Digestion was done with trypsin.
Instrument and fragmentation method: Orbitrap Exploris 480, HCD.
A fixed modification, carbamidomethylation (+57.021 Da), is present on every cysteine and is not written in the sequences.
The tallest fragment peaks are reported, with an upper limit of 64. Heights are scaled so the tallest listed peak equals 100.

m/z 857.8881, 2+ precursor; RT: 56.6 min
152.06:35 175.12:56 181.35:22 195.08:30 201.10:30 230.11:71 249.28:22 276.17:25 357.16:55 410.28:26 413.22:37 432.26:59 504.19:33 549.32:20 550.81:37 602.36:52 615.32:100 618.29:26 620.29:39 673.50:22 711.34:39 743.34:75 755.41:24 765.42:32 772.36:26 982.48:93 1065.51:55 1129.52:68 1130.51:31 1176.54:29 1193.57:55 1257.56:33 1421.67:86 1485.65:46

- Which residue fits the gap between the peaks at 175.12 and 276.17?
  That is a gap of 101.05, so it matches threonine (T) (residue mass 101.05).

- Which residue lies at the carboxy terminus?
  R = arginine.

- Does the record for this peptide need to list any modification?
  Yes. On the peptide: oxidation on M6.

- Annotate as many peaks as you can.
  175.12 [y_1]; 276.17 [y_2]; 432.26 [y_4]; 602.36 [y_6]; 765.42 [y_7]; 982.48 [y_9]; 1257.56 [y_11]; 1485.65 [y_13]; 743.34 [y_13^2]; 230.11 [b_2]; 1065.51 [y_10-CH4SO]; 1193.57 [y_11-CH4SO]; 620.29 [y_11-H2O^2]; 711.34 [y_13-CH4SO^2]; 357.16 [internal QPM]; 504.19 [internal PMQM[Oxidation]]

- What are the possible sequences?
  TQPMQM[Oxidation]GCYGIGVTR
Confidence: 99%

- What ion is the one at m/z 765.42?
  It is y_7 at m/z 765.42: the last 7 residues (YGIGVTR), charge 1+.

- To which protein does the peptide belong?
  Proline--tRNA ligase (proS, Q1LIQ4), residues 437 to 451.